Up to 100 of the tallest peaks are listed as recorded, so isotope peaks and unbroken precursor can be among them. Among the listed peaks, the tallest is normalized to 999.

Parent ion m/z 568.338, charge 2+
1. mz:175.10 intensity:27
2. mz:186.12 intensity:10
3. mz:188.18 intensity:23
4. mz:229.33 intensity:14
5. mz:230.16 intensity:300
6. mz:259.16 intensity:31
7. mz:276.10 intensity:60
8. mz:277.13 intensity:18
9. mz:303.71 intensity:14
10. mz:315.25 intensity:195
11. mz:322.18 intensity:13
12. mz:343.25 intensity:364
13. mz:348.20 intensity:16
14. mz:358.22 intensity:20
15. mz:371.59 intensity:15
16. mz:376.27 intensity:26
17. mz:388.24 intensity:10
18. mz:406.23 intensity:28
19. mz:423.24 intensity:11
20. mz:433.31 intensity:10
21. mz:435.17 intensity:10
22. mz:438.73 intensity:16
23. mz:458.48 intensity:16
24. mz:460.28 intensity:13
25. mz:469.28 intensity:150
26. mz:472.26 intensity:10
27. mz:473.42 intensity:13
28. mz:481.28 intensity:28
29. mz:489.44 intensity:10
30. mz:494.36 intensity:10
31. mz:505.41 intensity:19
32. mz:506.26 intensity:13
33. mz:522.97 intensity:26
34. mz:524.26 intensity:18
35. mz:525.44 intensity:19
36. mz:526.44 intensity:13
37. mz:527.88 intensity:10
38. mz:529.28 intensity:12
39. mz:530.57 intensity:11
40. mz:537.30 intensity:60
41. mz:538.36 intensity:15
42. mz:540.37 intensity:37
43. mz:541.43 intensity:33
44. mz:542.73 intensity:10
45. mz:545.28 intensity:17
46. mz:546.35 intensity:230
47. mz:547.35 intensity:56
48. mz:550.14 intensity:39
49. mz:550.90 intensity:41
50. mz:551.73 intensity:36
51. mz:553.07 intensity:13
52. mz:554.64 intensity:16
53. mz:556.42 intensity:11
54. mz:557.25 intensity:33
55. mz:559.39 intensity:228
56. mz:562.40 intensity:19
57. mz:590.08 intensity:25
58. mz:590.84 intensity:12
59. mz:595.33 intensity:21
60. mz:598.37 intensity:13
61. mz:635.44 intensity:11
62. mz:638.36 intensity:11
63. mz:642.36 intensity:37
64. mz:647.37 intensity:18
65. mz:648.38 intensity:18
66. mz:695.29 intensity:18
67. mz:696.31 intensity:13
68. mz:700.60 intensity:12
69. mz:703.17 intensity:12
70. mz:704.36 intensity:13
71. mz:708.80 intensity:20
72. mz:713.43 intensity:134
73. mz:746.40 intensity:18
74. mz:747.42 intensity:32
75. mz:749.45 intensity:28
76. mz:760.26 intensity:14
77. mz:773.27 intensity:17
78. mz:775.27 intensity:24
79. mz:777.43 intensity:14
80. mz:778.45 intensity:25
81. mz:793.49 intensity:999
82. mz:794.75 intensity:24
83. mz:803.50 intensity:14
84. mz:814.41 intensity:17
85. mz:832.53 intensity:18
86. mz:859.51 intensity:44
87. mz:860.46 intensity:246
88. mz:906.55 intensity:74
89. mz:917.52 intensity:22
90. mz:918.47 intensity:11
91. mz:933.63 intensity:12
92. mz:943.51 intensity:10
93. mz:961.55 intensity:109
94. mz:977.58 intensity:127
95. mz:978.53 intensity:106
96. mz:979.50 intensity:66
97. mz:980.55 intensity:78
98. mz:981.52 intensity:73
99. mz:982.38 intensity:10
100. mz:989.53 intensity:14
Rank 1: (tmt)-LPTTAFTR
ID confidence: 99%
PTMs: a TMT 6/10/11-plex tag on the N-terminus; Elemental formula: C49[13C]4H87N12[15N]O14; Theoretical neutral mass: 1134.6600 Da; Matched intensity: 48%; Backbone bonds with an ion: 6 of 7; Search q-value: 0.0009; Source protein: Probable helicase senataxin (SETX, Q7Z333); Species: Homo sapiens
Peak annotations:
mz,ion
793.49,y7
343.25,b1
860.46,b6
559.39,parent-H2O++
315.25,a1
713.43,b5
961.55,b7
276.10,y2
642.36,b4
259.16,y2-NH3
406.23,y3-NH3
175.10,y1
595.33,y5

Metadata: Species sampled: Homo sapiens. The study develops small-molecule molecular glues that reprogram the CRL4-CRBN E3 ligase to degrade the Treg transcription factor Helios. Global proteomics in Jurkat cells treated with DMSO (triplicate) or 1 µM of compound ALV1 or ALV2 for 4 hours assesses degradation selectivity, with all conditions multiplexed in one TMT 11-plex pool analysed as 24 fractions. Recorded for this sample: run type: fraction series; strain: Jurkat; material: cells; health: T-cell acute lymphoblastic leukemia cell line; time: 4 hours; tmt channels: vehicle (DMSO) x3, ALV1 1 µM, ALV2 1 µM; fraction: 7. Enzymatic digestion was performed using trypsin. Fragment spectra were generated by CID and measured on Orbitrap Fusion Lumos. The fragment scans are low resolution (about ±0.5 m/z).